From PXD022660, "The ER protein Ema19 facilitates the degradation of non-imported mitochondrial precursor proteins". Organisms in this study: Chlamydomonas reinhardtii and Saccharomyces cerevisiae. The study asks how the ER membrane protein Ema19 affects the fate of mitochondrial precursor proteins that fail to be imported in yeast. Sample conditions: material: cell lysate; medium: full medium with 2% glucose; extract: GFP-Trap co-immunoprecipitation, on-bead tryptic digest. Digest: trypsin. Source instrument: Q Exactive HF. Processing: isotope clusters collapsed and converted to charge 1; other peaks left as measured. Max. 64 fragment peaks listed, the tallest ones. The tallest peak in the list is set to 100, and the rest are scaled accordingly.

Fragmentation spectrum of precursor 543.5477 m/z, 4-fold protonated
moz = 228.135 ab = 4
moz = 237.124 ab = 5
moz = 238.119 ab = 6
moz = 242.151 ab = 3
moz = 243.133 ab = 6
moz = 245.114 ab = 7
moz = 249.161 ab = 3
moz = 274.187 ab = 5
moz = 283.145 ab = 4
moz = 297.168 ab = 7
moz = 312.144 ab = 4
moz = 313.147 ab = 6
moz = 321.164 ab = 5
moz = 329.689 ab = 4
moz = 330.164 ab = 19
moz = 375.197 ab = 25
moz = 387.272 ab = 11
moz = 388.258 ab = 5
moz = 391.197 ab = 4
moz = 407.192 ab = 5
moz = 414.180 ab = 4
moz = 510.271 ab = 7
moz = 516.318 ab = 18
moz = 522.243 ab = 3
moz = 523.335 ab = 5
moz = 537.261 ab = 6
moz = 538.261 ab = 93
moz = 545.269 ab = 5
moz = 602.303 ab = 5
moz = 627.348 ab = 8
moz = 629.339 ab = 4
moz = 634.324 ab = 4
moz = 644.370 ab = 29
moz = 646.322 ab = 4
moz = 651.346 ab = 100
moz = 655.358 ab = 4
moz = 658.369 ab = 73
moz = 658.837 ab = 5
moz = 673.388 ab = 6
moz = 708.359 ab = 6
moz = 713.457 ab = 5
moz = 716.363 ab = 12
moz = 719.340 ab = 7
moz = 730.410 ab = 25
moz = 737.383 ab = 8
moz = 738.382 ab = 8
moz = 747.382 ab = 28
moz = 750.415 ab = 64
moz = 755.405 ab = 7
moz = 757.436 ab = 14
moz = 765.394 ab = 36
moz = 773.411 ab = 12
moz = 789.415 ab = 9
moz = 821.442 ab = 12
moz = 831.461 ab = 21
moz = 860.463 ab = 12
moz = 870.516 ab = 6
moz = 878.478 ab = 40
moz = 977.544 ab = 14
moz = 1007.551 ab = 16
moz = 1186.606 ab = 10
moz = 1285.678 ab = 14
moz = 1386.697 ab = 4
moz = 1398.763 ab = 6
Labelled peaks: y2 at 274.187 | y3 at 387.272 | b3 at 407.192 | y4 at 516.318 | y16^3+ at 627.348 | y5 at 644.370 | b6 at 719.340 | y6-H2O at 755.405 | y6 at 773.411 | b10 at 1186.606 | b11 at 1285.678 | b12 at 1398.763
Assignment: YKDPQSPKIEVLEQELVR 0.90
Modified residues: none; Formula: C97H159N25O31; Precursor error: -0.8 ppm; Intensity explained: 14%; Cleavages seen: 10 of 17; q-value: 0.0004; Protein match: Sphingolipid long chain base-responsive protein PIL1 (PIL1, P53252); Position in protein: 158-175; Neutral mass: 2170.162 Da